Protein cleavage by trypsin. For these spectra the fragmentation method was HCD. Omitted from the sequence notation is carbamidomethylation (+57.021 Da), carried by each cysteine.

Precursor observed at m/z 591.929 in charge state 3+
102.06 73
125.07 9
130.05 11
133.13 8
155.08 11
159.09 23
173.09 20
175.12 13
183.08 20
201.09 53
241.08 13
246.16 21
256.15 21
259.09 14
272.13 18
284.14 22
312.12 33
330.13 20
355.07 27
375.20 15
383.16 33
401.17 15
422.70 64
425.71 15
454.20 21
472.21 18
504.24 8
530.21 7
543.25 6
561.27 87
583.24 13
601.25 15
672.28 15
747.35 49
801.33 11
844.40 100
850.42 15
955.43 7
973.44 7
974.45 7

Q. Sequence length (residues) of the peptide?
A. Length: 16 residues.

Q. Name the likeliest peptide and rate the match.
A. EAEAAEAEEPWGEEAR
Confidence: 99%
Other possibilities: none in contention

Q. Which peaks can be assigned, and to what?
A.
mz,ion
175.12,y1
246.16,y2
375.20,y3
504.24,y4
561.27,y5
747.35,y6
844.40,y7
422.70,y7++
973.44,y8
201.09,b2
330.13,b3
401.17,b4
472.21,b5
601.25,b6
672.28,b7
801.33,b8
955.43,y8-H2O
183.08,b2-H2O
312.12,b3-H2O
383.16,b4-H2O
454.20,b5-H2O
583.24,b6-H2O
102.06,a1
173.09,a2
241.08,internal EE-H2O
256.15,internal PW-CO
259.09,internal EE
272.13,internal AEA
284.14,internal PW
159.09,W immonium
974.45,y8 isotope

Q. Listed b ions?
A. b2, b3, b4, b5, b6, b7 and b8.

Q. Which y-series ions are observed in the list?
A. y1, y2, y3, y4, y5, y6, y7 and y8.